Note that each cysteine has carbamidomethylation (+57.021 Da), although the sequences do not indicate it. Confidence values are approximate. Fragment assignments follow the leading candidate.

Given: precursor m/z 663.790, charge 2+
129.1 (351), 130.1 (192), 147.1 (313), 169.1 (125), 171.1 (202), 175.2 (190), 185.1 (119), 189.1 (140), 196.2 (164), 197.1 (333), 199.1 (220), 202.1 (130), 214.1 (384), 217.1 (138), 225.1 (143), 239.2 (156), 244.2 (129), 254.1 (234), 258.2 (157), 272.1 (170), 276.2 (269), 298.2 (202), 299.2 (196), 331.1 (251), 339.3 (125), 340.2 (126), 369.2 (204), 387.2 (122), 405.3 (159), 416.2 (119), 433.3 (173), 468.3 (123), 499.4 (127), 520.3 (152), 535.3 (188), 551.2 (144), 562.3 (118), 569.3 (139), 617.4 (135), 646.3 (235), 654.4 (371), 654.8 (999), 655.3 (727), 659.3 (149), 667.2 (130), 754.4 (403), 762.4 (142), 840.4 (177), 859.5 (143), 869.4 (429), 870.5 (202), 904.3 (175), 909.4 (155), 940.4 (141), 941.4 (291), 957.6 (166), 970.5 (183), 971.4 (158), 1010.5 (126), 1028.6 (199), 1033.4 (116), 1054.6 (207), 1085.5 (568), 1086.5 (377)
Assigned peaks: y1 at 147.1, y2 at 276.2, y3 at 405.3, y4 at 520.3, y5 at 667.2, y6 at 754.4, y7 at 869.4, y8 at 970.5, y9 at 1085.5, y1-H2O at 129.1, y2-H2O at 258.2, y3-H2O at 387.2, b2-NH3 at 225.1, b3-H2O at 339.3, b3-NH3 at 340.2, b8-H2O at 904.3, b9-H2O at 1033.4, a2 at 214.1, prec-H2O^2 at 654.8, y7+i at 870.5, y9+i at 1086.5
Putative IDs: {"QIDTDSFDEEK": "99%"}
PTMs: none | Molecular formula: C55H83N13O25 | Calculated mass: 1325.5623 Da | Bonds covered: 9 of 10 | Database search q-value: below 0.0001 | Protein: Arsenite methyltransferase (Nmar_0565, A9A248) | Organism: Nitrosopumilus maritimus | Measured neutral mass: 1325.565 Da

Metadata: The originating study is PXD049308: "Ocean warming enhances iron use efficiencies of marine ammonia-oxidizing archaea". Organism(s): Nitrosopumilus maritimus SCM1. Conditions of this sample: strain: SCM1; material: whole cells; medium: trace metal clean medium with 1 mM ammonia. Digested with trypsin. Acquisition was done on Orbitrap Fusion. Expect fragment mass errors of up to 0.5 m/z.